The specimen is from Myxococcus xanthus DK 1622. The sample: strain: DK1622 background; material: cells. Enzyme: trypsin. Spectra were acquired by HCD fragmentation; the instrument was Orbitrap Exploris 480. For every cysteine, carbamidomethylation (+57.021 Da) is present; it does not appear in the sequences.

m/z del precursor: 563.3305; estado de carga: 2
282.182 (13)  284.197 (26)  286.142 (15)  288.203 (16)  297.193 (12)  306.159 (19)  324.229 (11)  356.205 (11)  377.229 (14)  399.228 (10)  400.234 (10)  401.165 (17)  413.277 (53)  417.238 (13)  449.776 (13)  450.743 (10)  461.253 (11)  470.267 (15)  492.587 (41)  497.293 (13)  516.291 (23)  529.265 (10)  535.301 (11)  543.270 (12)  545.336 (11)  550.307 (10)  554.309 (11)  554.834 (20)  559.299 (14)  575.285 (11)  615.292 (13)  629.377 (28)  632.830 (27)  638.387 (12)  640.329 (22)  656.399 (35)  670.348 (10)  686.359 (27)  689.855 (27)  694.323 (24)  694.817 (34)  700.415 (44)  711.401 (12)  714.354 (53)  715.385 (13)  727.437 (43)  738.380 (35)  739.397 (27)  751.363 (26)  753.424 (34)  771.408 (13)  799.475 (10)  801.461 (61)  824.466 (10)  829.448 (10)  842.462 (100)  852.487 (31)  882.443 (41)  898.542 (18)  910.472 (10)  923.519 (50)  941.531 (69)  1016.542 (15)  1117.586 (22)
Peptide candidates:
1. ALVDADKPILA, 0.99
Modifications: none | Formula: C51H88N12O16 | Matched intensity: 31% | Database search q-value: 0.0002 | Source protein: Enoyl-CoA hydratase/isomerase family protein (MXAN_7157, Q1CWF3) | Location: 87-97 | Organism: Myxococcus xanthus | Observed mass: 1124.646 Da | Cleavage: one end was not made by the enzyme | Order not shown by the fragments: A1-L2, D6-K7, P8-I9, L10-A11
Fragment annotation:
  413.28 y4
  656.40 y6
  727.44 y7
  842.46 y8
  941.53 y9
  284.20 b3
  399.23 b4
  470.27 b5
  923.52 b9
  638.39 y6-H2O
  286.14 internal VDA
  324.23 internal PIL
  401.17 internal VDAD